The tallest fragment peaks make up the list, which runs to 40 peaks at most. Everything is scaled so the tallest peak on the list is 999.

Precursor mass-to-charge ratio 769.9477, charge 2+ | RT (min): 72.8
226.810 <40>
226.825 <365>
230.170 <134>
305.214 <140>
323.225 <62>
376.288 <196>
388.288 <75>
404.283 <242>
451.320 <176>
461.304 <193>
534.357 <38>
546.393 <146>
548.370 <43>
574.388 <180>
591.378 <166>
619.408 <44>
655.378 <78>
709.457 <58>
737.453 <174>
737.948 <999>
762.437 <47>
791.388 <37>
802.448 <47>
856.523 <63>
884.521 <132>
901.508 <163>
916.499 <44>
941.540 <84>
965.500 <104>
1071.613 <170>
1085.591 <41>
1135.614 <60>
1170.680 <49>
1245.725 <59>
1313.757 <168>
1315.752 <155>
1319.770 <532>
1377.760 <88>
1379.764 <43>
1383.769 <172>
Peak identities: 451.32 is y1 +K(tmtpro); 655.38 is y3 +GM(ox); 802.45 is y4 +F; 965.50 is y5 +Y; 1135.61 is y7 +GI; 404.28 is b1 +(tmtpro)-V; 461.30 is b2 +G; 574.39 is b3 +I; 737.45 is b4 +Y; 884.52 is b5 +F; 941.54 is b6 +G; 534.36 is y2-CH4SO; 591.38 is y3-CH4SO; 901.51 is y5-CH4SO; 1071.61 is y7-CH4SO; 376.29 is a1; 546.39 is a3; 709.46 is a4; 856.52 is a5; 737.95 is precursor-CH4SO++; 305.21 is whole tag
ID: (tmtpro)-VGIYFGM(ox)K(tmtpro)
Estimated confidence: very strong, 99%
Also possible: none close
PTMs: a TMTpro tag on the N-terminus, oxidation on M7 and a TMTpro tag on K8; Error: -1.0 ppm; Intensity explained: 62%; Bond coverage: 7 of 7; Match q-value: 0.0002; Measured neutral mass: 1537.881 Da; Residues whose order the peaks leave open: none

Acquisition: Digestion of the proteins employed trypsin. Data acquired on Orbitrap Fusion Lumos.